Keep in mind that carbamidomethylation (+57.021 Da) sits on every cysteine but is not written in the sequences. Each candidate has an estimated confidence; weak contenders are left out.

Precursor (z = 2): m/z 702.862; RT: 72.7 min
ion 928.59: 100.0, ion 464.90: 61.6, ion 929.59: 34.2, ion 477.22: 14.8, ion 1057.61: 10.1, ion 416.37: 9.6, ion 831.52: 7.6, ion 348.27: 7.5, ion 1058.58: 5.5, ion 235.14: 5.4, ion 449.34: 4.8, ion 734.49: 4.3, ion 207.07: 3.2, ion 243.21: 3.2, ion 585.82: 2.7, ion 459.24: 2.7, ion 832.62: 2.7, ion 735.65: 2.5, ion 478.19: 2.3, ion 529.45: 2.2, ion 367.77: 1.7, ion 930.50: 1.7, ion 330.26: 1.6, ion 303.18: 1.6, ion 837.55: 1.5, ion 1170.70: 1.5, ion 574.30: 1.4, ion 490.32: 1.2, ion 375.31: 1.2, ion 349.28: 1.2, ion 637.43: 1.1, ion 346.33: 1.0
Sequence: SFIEPPPFDLSR
Chance of being right: 99%
Chemical formula: C66H97N15O19 | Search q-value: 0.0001 | Taxon: Gallus gallus | Observed mass: 1403.709 Da | Order taken from the database: S1-F2, L10-R12
Peak annotations: 928.59 [y8], 464.90 [y8^2], 929.59 [y8 13C], 477.22 [b4], 1057.61 [y9], 416.37 [y7^2], 831.52 [y7], 348.27 [b3], 1058.58 [y9 13C], 235.14 [b2], 449.34 [a4], 734.49 [y6], 207.07 [a2], 585.82 [y10^2], 459.24 [b4-H2O], 832.62 [y7 13C], 735.65 [y6 13C], 478.19 [b4 13C], 529.45 [y9^2], 330.26 [b3-H2O], 490.32 [y4], 375.31 [y3], 637.43 [y5]

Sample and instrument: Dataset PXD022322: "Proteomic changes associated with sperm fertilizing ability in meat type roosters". Sample source (organism): Gallus gallus. The sample: material: spermatozoa. Digestion enzyme: trypsin. Source instrument: LTQ Orbitrap Velos. The fragment scans are low resolution (about ±0.5 m/z).